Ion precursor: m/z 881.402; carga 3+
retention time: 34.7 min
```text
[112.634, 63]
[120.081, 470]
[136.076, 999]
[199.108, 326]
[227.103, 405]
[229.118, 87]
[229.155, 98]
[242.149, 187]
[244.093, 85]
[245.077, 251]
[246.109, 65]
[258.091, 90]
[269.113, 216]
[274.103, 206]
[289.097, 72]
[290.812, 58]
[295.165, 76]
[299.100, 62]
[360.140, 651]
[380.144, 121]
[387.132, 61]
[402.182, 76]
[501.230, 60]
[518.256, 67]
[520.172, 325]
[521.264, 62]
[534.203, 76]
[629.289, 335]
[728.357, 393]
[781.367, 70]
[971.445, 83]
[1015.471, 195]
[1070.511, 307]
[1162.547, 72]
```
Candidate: [+57.0215]-SELNQVDQVGYVTYDILQC[+57.0215]PED
How sure: doubtful
Fragment matches: 136.076 (immonium Y); 199.108 (int PE-CO); 227.103 (int PE); 229.118 (int DI); 242.149 (int LQ); 244.093 (int DQ); 245.077 (y2-H2O); 246.109 (a2); 258.091 (int C[+57.0215]P); 274.103 (b2); 289.097 (int QC[+57.0215]); 360.140 (y3); 380.144 (int TYD); 387.132 (int C[+57.0215]PE); 402.182 (int LQC[+57.0215]); 501.230 (b4); 520.172 (y4); 629.289 (b5); 728.357 (b6); 971.445 (b8); 1070.511 (b9)

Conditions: Taxon: Homo sapiens. Sample details: material: sputum. The sample was digested using trypsin. Acquisition was done on Q Exactive HF.